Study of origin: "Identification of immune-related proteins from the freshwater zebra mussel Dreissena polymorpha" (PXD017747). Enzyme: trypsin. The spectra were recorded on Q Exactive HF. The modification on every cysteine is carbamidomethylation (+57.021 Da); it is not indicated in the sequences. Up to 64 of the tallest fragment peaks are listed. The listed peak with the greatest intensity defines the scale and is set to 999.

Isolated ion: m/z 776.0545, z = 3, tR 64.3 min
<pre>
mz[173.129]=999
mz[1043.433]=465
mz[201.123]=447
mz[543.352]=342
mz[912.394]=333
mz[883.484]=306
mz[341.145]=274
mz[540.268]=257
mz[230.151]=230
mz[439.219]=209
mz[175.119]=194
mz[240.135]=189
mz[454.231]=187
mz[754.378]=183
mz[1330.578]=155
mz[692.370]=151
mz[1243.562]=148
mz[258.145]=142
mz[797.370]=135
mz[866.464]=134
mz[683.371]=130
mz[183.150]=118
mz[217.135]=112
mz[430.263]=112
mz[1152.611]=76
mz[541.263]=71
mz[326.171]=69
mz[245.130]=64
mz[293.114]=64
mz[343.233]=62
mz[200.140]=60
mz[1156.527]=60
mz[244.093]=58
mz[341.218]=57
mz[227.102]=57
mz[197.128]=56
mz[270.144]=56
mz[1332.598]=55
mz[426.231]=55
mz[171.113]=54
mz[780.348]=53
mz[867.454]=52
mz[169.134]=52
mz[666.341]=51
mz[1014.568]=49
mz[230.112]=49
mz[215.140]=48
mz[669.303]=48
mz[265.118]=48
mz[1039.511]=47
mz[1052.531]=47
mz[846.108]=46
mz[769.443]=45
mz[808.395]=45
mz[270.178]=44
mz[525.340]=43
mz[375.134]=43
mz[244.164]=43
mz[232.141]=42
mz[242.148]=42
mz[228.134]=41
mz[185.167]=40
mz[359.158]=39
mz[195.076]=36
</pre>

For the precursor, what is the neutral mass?
Subtract 1.00728 from the m/z and multiply the result by 3: 2325.142 Da.

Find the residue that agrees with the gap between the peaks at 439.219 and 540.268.
Peak-to-peak difference 101.049; matches threonine (T), residue mass 101.048.

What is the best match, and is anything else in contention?
- TVTKIPENISSIMDQETYEK: 0.99

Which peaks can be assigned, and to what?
{"173.129": "a2", "200.140": "int NI-CO", "201.123": "b2", "217.135": "int IM-CO", "227.102": "int PE", "228.134": "int NI", "230.151": "int TK", "244.093": "int EN", "245.130": "int IM", "258.145": "y2-H2O", "265.118": "int TY", "293.114": "int YE", "341.145": "int PEN", "343.233": "int TKI", "359.158": "int QET", "375.134": "int MDQ", "430.263": "b4", "439.219": "y3", "454.231": "int IPEN", "525.340": "b5-H2O", "540.268": "y4", "541.263": "int PENIS", "543.352": "b5", "669.303": "y5", "769.443": "b7", "780.348": "y6-NH3", "797.370": "y6", "866.464": "b8-NH3", "883.484": "b8", "912.394": "y7", "1043.433": "y8", "1152.611": "b11-H2O", "1156.527": "y9", "1243.562": "y10", "1330.578": "y11"}

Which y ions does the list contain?
y3, y4, y5, y6, y7, y8, y9, y10 and y11.

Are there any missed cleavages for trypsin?
Missed cleavage count: 1; located after K4.

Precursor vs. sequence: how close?
Expected m/z 776.0543; deviation +0.3 ppm.

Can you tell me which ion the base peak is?
The ion at m/z 173.129 is a2, corresponding to the first 2 residues (TV), charge 1+, minus CO.